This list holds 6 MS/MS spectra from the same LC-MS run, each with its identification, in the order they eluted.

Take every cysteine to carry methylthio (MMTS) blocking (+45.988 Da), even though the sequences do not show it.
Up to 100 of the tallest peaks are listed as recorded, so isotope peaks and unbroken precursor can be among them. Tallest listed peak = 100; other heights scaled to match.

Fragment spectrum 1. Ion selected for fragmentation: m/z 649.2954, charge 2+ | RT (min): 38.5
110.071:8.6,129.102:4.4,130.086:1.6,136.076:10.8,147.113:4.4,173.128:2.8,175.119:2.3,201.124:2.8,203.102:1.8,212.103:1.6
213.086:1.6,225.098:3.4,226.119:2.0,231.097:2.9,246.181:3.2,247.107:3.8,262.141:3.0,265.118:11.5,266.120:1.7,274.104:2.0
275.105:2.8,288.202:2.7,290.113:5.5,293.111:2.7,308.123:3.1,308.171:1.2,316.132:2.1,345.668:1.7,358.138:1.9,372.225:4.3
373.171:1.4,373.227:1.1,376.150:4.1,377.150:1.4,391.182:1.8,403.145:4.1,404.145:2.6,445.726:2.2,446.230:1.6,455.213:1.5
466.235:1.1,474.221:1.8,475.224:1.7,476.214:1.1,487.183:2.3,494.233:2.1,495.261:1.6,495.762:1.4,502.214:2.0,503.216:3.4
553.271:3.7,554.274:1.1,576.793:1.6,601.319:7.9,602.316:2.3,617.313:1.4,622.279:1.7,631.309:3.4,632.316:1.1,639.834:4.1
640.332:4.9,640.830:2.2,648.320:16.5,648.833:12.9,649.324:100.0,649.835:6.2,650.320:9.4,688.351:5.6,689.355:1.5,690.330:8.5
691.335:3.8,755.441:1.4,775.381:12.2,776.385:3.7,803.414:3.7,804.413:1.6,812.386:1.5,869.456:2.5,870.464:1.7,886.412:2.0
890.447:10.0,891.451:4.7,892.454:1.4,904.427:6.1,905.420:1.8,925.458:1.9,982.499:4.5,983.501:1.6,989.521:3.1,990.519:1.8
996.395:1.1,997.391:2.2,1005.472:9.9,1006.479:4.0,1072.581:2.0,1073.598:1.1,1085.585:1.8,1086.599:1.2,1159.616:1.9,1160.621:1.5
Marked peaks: y1 (147.11); y2 (262.14); y3 (391.18); y5 (601.32); y6 (688.35); y7 (775.38); y8 (904.43); y9 (1005.47); b2 (293.11); y1-H2O (129.10); y1-NH3 (130.09); y3-H2O (373.17); y8-H2O (886.41); y9-H2O^2 (494.23); b2-H2O (275.11); b3-H2O (376.15); a2 (265.12); PLED internal (455.21); immonium Y (136.08); a2 iso1 (266.12); b3-H2O iso1 (377.15); y6 iso1 (689.36); y7 iso1 (776.39); y9 iso1 (1006.48)
Match: EYTESSPLEDK
Reliability: secure
Apparently also in the isolation window: GSYVSIHSSGFR (2+, m/z 648.82): y1 (175.12); b3 (308.12); y5 (553.27); y6 (690.33); y7 (803.41); y8 (890.45); y9 (989.52)

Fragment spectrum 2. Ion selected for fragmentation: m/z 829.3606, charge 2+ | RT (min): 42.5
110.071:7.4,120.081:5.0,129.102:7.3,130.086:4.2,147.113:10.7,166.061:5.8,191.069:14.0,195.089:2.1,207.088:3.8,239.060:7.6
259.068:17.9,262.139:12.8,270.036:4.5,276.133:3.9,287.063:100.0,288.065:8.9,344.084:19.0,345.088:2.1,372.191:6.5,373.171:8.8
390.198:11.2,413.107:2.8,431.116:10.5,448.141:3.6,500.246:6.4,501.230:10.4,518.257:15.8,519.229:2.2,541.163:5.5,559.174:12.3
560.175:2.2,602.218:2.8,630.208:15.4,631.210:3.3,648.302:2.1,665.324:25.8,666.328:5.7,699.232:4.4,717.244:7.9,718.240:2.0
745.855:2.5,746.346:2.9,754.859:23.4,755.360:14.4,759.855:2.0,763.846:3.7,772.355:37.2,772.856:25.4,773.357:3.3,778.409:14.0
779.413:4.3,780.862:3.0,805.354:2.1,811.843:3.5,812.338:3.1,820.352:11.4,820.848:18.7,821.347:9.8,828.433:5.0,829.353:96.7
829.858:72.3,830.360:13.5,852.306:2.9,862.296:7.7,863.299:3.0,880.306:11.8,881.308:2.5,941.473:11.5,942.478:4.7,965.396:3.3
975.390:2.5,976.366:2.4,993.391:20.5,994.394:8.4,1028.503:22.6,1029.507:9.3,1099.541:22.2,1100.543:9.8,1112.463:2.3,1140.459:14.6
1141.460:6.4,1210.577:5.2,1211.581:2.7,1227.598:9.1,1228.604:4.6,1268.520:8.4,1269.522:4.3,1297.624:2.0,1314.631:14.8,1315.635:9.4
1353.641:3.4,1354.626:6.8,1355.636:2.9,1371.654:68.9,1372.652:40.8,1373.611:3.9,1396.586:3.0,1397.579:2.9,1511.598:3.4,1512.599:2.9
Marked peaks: y1 (147.11); y2 (262.14); y3 (390.20); y4 (518.26); y5 (665.32); y6 (778.41); y7 (941.47); y8 (1028.50); y9 (1099.54); y10 (1227.60); y11 (1314.63); y12 (1371.65); y13^2 (754.86); b2 (287.06); b3 (344.08); b4 (431.12); b5 (559.17); b6 (630.21); b7 (717.24); b8 (880.31); b9 (993.39); b10 (1140.46); b11 (1268.52); b12 (1396.59); b13 (1511.60); y1-H2O (129.10); y1-NH3 (130.09); y3-H2O (372.19); y3-NH3 (373.17); y4-H2O (500.25); y4-NH3 (501.23); y5-NH3 (648.30); y10-NH3 (1210.58); y12-H2O (1353.64); y12-NH3 (1354.63); y13-H2O^2 (745.86); y13-NH3^2 (746.35); b4-H2O (413.11); b5-H2O (541.16); b7-H2O (699.23); b8-H2O (862.30); b9-NH3 (976.37); a2 (259.07); a6 (602.22); a8 (852.31); a9 (965.40); a10 (1112.46); prec-H2O^2 (820.35); prec-NH3^2 (820.85); prec^2 (829.35); HG internal (195.09); FQ internal (276.13); immonium H (110.07); immonium F (120.08); b2 iso1 (288.07); b3 iso1 (345.09); b5 iso1 (560.18); b6 iso1 (631.21); y5 iso1 (666.33); y13^2 iso1 (755.36); y6 iso1 (779.41); prec-NH3^2 iso1 (821.35); prec^2 iso1 (829.86); prec^2 iso2 (830.36); b8-H2O iso1 (863.30); b8 iso1 (881.31); y7 iso1 (942.48); b9 iso1 (994.39); y8 iso1 (1029.51); y9 iso1 (1100.54); b10 iso1 (1141.46); y10-NH3 iso1 (1211.58); y10 iso1 (1228.60); b11 iso1 (1269.52); y11 iso1 (1315.64); y12-NH3 iso1 (1355.64); y12 iso1 (1372.65); b12 iso1 (1397.58); b13 iso1 (1512.60)
Match: CHGSQASYLFQQDK
Reliability: secure

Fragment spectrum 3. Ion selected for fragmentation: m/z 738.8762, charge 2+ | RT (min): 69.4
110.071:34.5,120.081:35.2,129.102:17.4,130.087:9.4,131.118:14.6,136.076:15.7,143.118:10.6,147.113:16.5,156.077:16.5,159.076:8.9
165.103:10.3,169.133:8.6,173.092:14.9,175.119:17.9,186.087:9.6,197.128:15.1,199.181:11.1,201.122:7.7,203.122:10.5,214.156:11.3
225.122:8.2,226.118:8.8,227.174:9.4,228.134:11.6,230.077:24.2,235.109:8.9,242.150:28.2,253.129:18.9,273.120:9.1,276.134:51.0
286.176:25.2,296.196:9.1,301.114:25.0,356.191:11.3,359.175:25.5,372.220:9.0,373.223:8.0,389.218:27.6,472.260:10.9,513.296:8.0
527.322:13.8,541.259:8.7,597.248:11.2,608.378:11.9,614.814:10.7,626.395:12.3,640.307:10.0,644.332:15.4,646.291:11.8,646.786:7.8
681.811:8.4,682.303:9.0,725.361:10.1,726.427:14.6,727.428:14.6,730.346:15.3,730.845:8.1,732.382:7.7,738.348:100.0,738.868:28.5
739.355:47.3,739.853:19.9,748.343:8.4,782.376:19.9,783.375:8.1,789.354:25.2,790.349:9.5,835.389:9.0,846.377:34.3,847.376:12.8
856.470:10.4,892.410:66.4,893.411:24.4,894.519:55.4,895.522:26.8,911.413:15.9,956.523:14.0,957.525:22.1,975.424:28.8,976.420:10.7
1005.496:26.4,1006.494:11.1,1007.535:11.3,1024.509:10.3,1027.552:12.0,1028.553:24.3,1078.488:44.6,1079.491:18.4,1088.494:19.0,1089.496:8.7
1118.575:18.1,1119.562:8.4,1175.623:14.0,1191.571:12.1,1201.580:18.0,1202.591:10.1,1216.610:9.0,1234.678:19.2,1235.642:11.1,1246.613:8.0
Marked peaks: y1 (175.12); y8 (835.39); y9 (892.41); y10 (1005.50); y11 (1118.58); b3 (359.18); b4 (472.26); b9 (956.52); y2-NH3 (273.12); y7-H2O (730.35); y12-H2O^2 (614.81); a2 (203.12); y9 iso1 (893.41); y10 iso1 (1006.49)
Match: MVQLLGSNLSSGDR
Reliability: secure

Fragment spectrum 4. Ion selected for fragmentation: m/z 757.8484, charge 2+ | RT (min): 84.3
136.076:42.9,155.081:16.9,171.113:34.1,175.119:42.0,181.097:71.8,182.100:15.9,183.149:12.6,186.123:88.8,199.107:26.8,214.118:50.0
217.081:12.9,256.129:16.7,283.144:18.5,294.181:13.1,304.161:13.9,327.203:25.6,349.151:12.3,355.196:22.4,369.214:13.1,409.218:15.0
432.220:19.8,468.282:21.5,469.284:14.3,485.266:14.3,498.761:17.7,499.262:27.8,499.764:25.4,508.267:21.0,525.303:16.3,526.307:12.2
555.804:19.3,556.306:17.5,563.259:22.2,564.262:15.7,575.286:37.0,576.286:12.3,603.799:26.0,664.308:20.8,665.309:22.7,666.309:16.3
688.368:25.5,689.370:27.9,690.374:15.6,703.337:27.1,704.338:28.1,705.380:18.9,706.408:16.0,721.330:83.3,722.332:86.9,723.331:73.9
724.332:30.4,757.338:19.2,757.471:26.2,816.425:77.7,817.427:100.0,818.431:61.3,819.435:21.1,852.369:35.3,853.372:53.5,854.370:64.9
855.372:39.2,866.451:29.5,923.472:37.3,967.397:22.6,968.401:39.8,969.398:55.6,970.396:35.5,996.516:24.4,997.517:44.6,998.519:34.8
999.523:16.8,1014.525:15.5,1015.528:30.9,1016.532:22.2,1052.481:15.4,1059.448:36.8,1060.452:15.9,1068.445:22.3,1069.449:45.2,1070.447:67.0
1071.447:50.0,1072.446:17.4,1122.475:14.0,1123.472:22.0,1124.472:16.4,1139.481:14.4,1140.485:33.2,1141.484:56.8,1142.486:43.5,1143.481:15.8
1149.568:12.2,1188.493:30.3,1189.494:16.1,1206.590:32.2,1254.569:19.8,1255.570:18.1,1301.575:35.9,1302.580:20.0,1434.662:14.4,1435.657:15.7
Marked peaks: y4 (508.27); y9 (1059.45); y10 (1188.49); y11 (1301.58); b2 (214.12); b3 (327.20); a2 (186.12); immonium Y (136.08); y9 iso1 (1060.45); y10 iso1 (1189.49); y11 iso1 (1302.58)
Match: NVLEGSDEYLVCK
Reliability: probable

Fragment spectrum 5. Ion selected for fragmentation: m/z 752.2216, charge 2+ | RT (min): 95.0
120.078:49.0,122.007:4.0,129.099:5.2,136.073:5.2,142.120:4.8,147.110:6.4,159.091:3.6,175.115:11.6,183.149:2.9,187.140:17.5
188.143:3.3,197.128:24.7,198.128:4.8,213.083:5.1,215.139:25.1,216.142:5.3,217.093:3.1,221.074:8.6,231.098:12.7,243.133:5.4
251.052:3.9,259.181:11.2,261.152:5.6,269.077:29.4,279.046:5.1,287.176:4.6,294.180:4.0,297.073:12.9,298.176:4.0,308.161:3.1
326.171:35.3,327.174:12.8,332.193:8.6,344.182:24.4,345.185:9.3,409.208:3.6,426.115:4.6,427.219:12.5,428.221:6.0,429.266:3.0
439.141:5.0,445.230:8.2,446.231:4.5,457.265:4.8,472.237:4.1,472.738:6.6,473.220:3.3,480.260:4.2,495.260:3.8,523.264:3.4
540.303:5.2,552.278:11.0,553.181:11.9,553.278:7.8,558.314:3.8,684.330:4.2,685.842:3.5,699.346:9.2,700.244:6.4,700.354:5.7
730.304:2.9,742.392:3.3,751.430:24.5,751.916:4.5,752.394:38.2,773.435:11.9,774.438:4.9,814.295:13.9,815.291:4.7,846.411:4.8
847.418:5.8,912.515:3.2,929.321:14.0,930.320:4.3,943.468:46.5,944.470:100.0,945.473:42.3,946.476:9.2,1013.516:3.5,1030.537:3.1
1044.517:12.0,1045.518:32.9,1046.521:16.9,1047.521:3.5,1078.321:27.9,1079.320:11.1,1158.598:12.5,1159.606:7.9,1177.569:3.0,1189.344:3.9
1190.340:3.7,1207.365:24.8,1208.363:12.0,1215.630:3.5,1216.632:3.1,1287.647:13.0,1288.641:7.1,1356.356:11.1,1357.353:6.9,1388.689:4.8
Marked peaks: y1 (175.12); y3 (439.14); y4 (553.18); y5 (700.24); y6 (814.30); y7 (929.32); y8 (1078.32); y9 (1207.37); y10 (1356.36); b2 (297.07); b3 (426.12); y9-H2O (1189.34); a2 (269.08); immonium F (120.08); y6 iso1 (815.29); y7 iso1 (930.32); y8 iso1 (1079.32); y9-H2O iso1 (1190.34); y9 iso1 (1208.36); y10 iso1 (1357.35)
Match: FCECDNFNCDR
Reliability: secure
Apparently also in the isolation window: DPLM(+15.99)QEPPVWFK (2+, m/z 751.87): y2 (294.18); b3 (326.17); y3 (480.26); b6 (730.30); y6 (773.44); y8 (1030.54); y9 (1177.57)

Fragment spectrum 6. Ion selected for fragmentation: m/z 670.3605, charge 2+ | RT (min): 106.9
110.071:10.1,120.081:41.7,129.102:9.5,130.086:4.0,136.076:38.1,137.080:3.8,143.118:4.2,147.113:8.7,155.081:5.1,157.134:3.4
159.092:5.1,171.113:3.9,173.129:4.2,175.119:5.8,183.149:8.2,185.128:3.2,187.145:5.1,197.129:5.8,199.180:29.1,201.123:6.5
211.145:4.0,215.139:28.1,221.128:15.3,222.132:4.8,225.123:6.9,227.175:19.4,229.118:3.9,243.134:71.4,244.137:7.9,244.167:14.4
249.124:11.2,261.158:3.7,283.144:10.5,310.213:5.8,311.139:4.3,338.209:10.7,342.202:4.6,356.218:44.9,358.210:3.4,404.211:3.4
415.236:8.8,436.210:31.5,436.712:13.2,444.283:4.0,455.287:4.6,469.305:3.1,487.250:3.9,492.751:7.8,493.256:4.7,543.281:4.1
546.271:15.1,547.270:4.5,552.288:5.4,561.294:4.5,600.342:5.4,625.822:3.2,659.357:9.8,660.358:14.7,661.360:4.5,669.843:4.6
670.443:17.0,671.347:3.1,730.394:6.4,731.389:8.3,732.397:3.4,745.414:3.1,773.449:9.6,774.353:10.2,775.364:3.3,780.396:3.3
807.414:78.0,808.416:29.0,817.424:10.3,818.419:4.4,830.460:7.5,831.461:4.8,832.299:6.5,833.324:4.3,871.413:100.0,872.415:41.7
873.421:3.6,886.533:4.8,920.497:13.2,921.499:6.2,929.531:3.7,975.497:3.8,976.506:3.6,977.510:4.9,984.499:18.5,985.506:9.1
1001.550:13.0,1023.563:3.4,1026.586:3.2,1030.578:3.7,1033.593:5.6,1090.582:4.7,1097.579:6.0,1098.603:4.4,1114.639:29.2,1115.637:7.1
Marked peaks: y1 (175.12); y6 (774.35); y7 (871.41); y7^2 (436.21); y8 (984.50); y8^2 (492.75); y9 (1097.58); b2 (243.13); b3 (356.22); b4 (469.31); y7-CH4SO (807.41); y7-CH4SO^2 (404.21); y8-CH4SO (920.50); b2-H2O (225.12); b3-H2O (338.21); a2 (215.14); LPGF internal (415.24); immonium F (120.08); b2 iso1 (244.14); y7^2 iso1 (436.71); y8^2 iso1 (493.26); y7-CH4SO iso1 (808.42); y7 iso1 (872.42); y7 iso2 (873.42); y8-CH4SO iso1 (921.50); y8 iso1 (985.51)
Match: ELILPGFTFM(+15.99)R
Reliability: secure

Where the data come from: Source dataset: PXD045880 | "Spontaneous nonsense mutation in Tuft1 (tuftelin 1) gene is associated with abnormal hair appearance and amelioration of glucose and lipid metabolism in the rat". Taxonomy: Rattus norvegicus. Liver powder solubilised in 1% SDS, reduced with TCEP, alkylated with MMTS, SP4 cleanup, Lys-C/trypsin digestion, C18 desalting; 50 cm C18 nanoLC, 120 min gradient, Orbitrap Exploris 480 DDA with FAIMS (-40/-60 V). Experimental condition: strain: BXH6 recombinant inbred; material: liver; genotype: Tuft1 nonsense mutant. Digestion protease: trypsin. Precursors were fragmented using HCD; instrument: Orbitrap Exploris 480.